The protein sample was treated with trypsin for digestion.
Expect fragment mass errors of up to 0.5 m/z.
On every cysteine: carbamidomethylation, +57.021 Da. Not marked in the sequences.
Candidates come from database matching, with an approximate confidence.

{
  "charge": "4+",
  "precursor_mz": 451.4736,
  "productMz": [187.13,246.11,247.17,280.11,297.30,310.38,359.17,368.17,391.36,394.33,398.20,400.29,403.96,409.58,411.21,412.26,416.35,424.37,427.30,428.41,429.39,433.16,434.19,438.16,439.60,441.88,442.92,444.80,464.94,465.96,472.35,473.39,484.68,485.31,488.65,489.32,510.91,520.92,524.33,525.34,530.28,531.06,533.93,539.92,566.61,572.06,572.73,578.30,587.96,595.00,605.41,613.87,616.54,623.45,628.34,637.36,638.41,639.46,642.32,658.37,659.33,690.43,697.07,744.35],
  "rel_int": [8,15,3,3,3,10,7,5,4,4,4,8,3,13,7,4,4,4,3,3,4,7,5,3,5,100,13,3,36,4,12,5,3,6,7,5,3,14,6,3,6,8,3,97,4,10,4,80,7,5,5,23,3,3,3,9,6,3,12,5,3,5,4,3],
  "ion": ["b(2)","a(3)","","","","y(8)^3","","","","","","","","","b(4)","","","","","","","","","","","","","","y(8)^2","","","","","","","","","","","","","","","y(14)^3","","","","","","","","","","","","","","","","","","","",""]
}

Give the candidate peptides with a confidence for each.
ADSHFADMPSLQVEKK
How sure: 99%

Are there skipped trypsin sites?
Missed cleavage count: 1; located after K15.

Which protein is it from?
Uncharacterized protein (CHLRE_11g478800v5, A0A2K3D8I4), residues 239 to 254.

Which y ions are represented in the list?
y8 and y14.

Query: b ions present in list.
b2 and b4.